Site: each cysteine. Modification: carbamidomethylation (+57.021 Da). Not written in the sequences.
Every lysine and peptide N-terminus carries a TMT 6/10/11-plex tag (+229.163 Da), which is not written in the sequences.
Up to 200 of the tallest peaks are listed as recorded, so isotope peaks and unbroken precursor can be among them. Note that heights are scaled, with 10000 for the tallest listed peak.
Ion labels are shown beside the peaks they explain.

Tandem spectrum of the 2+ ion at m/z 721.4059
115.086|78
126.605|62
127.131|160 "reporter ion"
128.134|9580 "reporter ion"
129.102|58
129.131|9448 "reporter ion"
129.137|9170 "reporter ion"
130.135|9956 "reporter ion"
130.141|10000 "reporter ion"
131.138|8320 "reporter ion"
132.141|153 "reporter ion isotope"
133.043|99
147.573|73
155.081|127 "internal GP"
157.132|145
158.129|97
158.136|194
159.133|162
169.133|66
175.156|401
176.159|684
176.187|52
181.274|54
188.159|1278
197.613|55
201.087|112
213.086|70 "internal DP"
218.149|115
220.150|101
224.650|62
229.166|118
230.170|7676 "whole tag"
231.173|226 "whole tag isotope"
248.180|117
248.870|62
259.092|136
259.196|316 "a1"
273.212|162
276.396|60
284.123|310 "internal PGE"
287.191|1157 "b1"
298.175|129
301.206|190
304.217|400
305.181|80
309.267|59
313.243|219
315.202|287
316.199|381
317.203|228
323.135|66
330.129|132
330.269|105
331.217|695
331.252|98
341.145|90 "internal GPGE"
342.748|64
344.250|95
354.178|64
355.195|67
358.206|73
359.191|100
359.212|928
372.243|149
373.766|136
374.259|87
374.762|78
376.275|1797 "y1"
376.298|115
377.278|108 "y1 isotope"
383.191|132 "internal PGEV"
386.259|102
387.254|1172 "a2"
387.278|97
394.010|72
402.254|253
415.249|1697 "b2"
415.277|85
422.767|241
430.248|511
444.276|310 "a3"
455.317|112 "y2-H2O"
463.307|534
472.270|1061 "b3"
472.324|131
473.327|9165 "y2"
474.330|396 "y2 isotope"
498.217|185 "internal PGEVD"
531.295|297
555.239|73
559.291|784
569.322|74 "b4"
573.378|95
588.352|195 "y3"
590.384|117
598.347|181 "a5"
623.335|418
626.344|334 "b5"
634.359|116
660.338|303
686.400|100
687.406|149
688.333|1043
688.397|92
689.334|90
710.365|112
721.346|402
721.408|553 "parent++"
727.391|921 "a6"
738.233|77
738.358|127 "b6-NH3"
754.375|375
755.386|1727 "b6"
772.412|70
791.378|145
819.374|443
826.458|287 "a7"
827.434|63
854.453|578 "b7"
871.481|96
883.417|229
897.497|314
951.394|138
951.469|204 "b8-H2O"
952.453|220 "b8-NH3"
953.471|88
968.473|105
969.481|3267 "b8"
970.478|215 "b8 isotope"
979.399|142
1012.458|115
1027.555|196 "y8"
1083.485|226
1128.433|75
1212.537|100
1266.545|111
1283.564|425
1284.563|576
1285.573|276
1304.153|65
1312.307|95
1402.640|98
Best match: GQGPGEVDPK, 99%
Modified residues: only the fixed ones
Elemental formula: C57[13C]8H106N14[15N]2O20
Calculated monoisotopic mass: 1440.7978 Da
Explained intensity: 82%
Precursor neutral mass: 1440.797 Da
Order not fixed by the main ion series: none
Likely interfering peptide: EAEEMCSK, 2+, precursor 721.36. Ions: b2 at 430.25, y2 at 463.31, b3 at 559.29, y3 at 623.34, b4 at 688.33, y4 at 754.38, b5 at 819.37, y5 at 883.42, b6 at 979.40, y6 at 1012.46

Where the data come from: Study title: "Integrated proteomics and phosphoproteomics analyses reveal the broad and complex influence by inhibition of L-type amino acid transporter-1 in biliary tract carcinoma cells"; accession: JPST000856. The sample was prepared from Homo sapiens. The sample: strain: KKU-213; material: biliary tract cancer cells; extract: whole proteome. The protease here was trypsin. Tandem mass spectra were obtained on Q Exactive.